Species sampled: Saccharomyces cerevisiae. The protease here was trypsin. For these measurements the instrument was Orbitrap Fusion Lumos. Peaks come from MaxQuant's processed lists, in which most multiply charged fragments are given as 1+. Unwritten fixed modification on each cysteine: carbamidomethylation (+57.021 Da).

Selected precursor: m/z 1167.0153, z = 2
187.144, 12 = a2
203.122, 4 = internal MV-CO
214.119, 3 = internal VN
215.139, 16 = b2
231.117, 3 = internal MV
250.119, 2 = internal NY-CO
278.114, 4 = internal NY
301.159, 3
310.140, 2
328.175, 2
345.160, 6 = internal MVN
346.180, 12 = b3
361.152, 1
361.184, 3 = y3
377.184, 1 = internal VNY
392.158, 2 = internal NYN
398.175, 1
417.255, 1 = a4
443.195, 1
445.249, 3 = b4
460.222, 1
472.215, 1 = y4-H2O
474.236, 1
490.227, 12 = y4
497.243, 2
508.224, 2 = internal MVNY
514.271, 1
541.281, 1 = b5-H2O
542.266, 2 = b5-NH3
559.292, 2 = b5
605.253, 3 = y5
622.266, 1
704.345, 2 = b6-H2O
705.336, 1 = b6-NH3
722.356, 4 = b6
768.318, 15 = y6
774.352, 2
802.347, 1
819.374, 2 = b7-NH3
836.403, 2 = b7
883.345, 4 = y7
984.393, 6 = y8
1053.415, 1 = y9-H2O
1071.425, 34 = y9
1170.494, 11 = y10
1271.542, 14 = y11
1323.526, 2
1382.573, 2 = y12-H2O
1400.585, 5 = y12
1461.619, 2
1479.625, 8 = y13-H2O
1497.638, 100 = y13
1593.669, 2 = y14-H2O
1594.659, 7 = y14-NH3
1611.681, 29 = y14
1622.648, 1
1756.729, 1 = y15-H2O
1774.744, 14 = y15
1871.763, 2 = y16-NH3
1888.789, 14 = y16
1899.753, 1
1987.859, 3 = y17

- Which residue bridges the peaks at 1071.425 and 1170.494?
  Gap: 99.069 | Match: valine (V) | Residue mass: 99.068

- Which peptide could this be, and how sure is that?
  TIMVNYNPETVSTDYDEADR, 99%